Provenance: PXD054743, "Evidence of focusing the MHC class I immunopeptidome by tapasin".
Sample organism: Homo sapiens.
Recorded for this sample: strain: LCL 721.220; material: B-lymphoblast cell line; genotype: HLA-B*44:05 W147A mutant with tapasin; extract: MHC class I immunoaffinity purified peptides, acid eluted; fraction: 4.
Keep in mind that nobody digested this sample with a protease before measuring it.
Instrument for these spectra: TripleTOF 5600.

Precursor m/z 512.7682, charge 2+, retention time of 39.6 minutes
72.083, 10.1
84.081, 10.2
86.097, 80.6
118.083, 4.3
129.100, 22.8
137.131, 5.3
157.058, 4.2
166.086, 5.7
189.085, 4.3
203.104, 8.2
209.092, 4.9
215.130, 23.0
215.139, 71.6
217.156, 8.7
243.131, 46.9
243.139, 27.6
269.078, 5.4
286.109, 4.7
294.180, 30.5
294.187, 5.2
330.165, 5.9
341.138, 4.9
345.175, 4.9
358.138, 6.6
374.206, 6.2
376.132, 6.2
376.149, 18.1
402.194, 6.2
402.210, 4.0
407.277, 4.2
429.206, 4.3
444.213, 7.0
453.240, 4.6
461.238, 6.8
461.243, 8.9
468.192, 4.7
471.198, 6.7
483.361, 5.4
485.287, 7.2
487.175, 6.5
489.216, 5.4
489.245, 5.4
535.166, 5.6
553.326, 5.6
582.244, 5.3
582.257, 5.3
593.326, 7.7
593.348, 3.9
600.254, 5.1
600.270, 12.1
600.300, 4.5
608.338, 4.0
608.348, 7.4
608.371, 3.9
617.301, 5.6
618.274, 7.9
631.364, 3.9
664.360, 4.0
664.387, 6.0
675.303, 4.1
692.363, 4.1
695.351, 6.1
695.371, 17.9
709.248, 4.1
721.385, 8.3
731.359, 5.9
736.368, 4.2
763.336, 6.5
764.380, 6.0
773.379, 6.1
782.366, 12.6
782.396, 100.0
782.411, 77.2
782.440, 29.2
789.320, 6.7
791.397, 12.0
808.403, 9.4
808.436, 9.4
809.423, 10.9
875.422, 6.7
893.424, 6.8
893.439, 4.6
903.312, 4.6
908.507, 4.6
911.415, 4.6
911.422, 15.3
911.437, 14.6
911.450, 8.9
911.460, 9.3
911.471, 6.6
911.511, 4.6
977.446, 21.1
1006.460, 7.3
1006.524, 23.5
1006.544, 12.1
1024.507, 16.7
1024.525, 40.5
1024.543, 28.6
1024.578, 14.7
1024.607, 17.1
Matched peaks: {"86.097": "Imm-L/I", "782.411": "y7", "215.139": "a2", "243.131": "b2", "1024.525": "p", "294.180": "y2", "376.149": "internal-SSSN", "695.371": "y6", "600.270": "b6-H2O", "84.081": "Imm-K-NH3", "911.450": "y8", "618.274": "b6", "402.194": "internal-SSNI", "764.380": "y7-H2O", "330.165": "b3", "731.359": "b7", "166.086": "y1", "893.439": "y8-H2O", "608.338": "y5"}
Best hit: IESSSNIKF
How sure: firm, 99%
PTMs: none
Elemental formula: C45H73N11O16
Calculated mass: 1023.5237 Da
Explained intensity: 37%
Bond coverage: 7 of 8
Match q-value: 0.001
Protein: Protein XRP2 (RP2, O75695)
Organism: Homo sapiens
Measured neutral mass: 1023.522 Da
Stretches of unproven order: S5-N6